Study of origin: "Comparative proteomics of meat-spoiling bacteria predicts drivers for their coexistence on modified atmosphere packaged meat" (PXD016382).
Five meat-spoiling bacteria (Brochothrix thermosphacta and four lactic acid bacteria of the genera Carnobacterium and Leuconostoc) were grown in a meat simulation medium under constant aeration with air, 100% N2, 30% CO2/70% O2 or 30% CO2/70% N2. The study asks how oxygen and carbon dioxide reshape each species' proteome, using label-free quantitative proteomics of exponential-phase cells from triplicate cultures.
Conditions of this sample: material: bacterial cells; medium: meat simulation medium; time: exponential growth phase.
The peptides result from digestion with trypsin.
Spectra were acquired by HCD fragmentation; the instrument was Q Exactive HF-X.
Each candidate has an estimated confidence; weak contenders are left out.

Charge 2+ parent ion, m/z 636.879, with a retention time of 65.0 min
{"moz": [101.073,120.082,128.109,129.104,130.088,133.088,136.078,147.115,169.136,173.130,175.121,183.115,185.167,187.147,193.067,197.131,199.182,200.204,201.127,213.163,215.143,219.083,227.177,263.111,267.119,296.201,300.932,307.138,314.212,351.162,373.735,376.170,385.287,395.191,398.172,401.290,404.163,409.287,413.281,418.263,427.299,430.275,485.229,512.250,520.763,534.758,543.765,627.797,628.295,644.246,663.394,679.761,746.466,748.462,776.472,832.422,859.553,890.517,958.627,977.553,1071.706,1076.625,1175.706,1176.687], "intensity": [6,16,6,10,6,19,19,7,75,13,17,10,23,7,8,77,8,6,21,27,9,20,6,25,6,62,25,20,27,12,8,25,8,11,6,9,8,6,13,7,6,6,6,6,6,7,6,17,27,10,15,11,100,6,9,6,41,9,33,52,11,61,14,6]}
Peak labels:
175.121: y1 +R
401.290: y3 +LL
663.394: y5 +FD
776.472: y6 +L
890.517: y7 +N
977.553: y8 +S
1076.625: y9 +V
1175.706: y10 +V
197.131: b2 +PV
296.201: b3 +V
169.136: a2
120.082: Imm-F
Possible peptides: {"PVVSNLFDLLR": 0.99}
Calculated mass: 1271.7238 Da; Explained intensity: 36%; Bonds covered: 8 of 10; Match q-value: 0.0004; Neutral mass: 1271.743 Da; Residues the ladder does not order: F7-D8